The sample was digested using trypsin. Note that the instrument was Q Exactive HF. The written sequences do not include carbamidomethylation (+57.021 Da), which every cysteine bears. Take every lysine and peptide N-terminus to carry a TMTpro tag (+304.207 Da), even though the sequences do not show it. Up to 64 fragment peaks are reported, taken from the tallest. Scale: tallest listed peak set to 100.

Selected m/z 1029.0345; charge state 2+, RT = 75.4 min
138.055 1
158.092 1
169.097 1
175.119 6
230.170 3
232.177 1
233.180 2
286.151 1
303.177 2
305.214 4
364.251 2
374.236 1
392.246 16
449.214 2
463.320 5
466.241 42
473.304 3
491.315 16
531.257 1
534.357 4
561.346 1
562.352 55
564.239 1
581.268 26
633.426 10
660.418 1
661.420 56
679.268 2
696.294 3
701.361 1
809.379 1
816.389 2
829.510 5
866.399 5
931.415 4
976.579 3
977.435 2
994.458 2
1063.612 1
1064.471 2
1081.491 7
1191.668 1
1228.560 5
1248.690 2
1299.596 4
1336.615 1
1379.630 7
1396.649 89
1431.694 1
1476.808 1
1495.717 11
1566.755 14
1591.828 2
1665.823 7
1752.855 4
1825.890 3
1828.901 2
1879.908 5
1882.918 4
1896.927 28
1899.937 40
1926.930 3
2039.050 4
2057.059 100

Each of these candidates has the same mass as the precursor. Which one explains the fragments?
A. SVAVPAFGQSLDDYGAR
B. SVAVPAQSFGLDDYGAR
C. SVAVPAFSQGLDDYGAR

SVAVPAFSQGLDDYGAR, listed as C.

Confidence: very strong
Explained peaks:
m/z 158.09: y1-NH3
m/z 169.10: int PA
m/z 175.12: y1
m/z 286.15: y3-NH3
m/z 303.18: y3
m/z 305.21: cleaved tag
m/z 364.25: a1
m/z 392.25: b1
m/z 449.21: y4-NH3
m/z 463.32: a2
m/z 466.24: y4
m/z 473.30: b2-H2O
m/z 491.32: b2
m/z 531.26: int PAFSQ
m/z 534.36: a3
m/z 562.35: b3
m/z 564.24: y5-NH3
m/z 581.27: y5
m/z 633.43: a4
m/z 661.42: b4
m/z 679.27: y6-NH3
m/z 696.29: y6
m/z 809.38: y7
m/z 829.51: b6
m/z 866.40: y8
m/z 976.58: b7
m/z 977.44: y9-NH3
m/z 994.46: y9
m/z 1063.61: b8
m/z 1064.47: y10-NH3
m/z 1081.49: y10
m/z 1191.67: b9
m/z 1228.56: y11
m/z 1248.69: b10
m/z 1299.60: y12
m/z 1379.63: y13-NH3
m/z 1396.65: y13
m/z 1476.81: b12
m/z 1495.72: y14
m/z 1566.76: y15
m/z 1591.83: b13
m/z 1665.82: y16
m/z 2057.06: prec